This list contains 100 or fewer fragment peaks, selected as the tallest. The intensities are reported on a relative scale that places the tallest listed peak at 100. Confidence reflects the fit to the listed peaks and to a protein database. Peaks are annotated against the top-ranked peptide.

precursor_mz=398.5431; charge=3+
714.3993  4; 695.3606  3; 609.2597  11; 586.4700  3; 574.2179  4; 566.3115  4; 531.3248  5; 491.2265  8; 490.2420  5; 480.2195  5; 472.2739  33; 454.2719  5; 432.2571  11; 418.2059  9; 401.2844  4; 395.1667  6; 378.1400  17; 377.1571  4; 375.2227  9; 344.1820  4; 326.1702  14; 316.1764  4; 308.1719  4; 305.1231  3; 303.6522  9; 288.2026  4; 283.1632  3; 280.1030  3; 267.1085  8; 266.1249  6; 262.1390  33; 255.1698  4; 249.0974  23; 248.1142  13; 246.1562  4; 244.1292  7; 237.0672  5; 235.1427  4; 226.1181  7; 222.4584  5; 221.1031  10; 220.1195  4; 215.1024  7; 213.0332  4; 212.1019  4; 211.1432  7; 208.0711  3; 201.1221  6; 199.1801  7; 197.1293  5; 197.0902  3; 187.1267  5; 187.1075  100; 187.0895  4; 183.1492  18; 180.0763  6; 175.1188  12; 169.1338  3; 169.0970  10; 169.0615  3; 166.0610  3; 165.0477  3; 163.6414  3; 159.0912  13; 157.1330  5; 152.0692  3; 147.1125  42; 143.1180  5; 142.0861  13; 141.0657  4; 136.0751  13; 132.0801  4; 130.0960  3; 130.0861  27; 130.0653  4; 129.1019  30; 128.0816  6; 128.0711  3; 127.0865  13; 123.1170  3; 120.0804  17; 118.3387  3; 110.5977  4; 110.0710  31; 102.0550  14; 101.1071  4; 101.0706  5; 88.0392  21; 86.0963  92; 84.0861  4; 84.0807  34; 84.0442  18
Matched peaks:
| m/z | ion |
|---|---|
| 84.0442 | Imm-E-18 |
| 84.0807 | Imm-K-17 |
| 86.0963 | Imm-L/I |
| 88.0392 | a1 |
| 101.0706 | Imm-Q |
| 101.1071 | Imm-K |
| 102.0550 | Imm-E |
| 110.0710 | Imm-H |
| 129.1019 | y1-18 |
| 130.0861 | y1-17 |
| 147.1125 | y1 |
| 183.1492 | int(LP-28) |
| 187.1075 | a2 |
| 197.0902 | b2-18 |
| 211.1432 | int(LP) |
| 215.1024 | b2 |
| 244.1292 | y2-18 |
| 249.0974 | int(HE-18) |
| 262.1390 | y2 |
| 266.1249 | int(QH) |
| 267.1085 | int(HE) |
| 326.1702 | int(PLD) |
| 375.2227 | y3 |
| 377.1571 | int(QHE-18) |
| 395.1667 | int(QHE) |
| 472.2739 | y4 |
| 480.2195 | b4 |
| 609.2597 | b5 |
| 714.3993 | y6 |
Rank 1: DVQHELPLDK (prob. 99%)
Molecular formula: C52H84N14O18 | Calculated mass: 1192.6088 Da | Protein: Complex I intermediate-associated protein 30, mitochondrial (NDUFAF1, Q9Y375) | Residues: 269-278 | Taxon: Homo sapiens

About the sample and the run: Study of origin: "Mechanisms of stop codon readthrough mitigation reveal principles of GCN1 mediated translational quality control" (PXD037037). Organisms in this study: Caenorhabditis elegans and Homo sapiens. Cleaved with trypsin. Instrument: Q Exactive HF (fragmentation by HCD).